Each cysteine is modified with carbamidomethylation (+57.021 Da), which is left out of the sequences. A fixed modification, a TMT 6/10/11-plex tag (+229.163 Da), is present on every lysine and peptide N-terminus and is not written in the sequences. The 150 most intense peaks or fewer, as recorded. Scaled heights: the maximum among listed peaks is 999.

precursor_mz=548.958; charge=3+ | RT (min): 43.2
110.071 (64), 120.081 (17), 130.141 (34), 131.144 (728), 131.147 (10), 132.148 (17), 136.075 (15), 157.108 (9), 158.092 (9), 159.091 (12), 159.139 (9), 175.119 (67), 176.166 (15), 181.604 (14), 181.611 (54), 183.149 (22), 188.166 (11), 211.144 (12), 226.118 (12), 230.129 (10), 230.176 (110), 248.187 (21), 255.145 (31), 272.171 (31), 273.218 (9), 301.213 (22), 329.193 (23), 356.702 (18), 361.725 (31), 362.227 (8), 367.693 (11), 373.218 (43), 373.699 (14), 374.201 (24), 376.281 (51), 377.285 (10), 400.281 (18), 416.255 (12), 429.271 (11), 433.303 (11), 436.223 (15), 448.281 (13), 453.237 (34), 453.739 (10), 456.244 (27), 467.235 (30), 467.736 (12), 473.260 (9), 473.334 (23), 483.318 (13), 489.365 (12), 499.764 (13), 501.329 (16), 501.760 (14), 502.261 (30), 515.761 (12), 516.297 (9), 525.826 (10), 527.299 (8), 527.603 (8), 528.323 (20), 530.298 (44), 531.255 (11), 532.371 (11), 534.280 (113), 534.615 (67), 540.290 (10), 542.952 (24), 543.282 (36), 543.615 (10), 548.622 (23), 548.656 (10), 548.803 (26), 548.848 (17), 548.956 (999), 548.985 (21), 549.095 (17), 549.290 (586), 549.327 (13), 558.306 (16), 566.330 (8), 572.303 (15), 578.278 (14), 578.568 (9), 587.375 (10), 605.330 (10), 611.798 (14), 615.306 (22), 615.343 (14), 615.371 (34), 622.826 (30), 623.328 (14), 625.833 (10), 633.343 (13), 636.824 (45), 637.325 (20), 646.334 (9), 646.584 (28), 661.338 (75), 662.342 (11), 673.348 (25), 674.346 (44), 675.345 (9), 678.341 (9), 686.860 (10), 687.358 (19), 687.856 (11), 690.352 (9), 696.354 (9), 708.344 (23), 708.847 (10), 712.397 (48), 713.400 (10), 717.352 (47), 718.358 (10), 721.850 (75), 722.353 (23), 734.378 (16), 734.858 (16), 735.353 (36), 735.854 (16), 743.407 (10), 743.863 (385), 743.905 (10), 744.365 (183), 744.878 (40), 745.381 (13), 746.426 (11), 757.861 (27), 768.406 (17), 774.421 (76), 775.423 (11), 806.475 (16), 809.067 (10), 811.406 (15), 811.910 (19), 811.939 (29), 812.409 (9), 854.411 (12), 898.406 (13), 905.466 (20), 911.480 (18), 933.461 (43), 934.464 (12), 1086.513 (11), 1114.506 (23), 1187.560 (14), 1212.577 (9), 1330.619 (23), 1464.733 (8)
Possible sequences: unidentified
Observed mass: 1643.852 Da

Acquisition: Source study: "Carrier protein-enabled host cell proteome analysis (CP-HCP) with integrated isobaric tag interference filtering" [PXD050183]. The sample originates from Escherichia coli. Recorded for this sample: strain: DH5-alpha; material: cell lysate digest; medium: LB broth. Protease: trypsin. Recorded with HCD fragmentation (instrument: Orbitrap Fusion).